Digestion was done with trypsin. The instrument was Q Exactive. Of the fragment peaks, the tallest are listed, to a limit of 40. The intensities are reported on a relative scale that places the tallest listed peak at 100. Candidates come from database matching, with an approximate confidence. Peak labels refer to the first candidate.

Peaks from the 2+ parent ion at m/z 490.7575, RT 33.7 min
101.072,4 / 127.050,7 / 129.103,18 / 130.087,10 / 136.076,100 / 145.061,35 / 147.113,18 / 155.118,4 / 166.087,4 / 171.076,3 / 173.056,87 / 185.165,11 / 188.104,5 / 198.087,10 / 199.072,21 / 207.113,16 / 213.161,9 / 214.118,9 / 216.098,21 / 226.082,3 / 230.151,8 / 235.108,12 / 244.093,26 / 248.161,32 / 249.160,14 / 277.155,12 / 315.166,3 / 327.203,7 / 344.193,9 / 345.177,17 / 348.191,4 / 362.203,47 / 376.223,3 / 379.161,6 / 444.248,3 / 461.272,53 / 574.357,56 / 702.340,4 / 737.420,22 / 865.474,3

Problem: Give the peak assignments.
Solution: 136.08 -> imm Y | 173.06 -> b2 | 574.36 -> y5 | 461.27 -> y4 | 362.20 -> y3 | 145.06 -> a2 | 248.16 -> y2 | 244.09 -> b3 | 737.42 -> y6 | 216.10 -> a3 | 147.11 -> y1 | 129.10 -> y1-H2O | 345.18 -> y3-NH3 | 207.11 -> internal AY-CO | 249.16 -> internal YL-CO | 235.11 -> internal AY | 277.16 -> internal YL | 185.17 -> internal LV-CO | 130.09 -> y1-NH3 | 214.12 -> internal VN | 344.19 -> y3-H2O | 213.16 -> internal LV | 230.15 -> y2-H2O | 327.20 -> internal LVN | 348.19 -> internal AYL | 226.08 -> b3-H2O | 315.17 -> internal VNT | 444.25 -> y4-NH3 | 865.47 -> y8 | 376.22 -> internal YLV

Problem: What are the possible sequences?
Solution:
- N[+0.9840]GAYLVNTK (very strong)

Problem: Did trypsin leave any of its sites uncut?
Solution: There are none.

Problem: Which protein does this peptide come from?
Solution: NADH oxidase (TPE_0842, S5ZYX1, Treponema pedis), residues 272 to 280.

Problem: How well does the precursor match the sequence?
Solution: The expected m/z is 490.7560, making the error +3.0 ppm.

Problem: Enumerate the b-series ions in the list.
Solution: b2 and b3.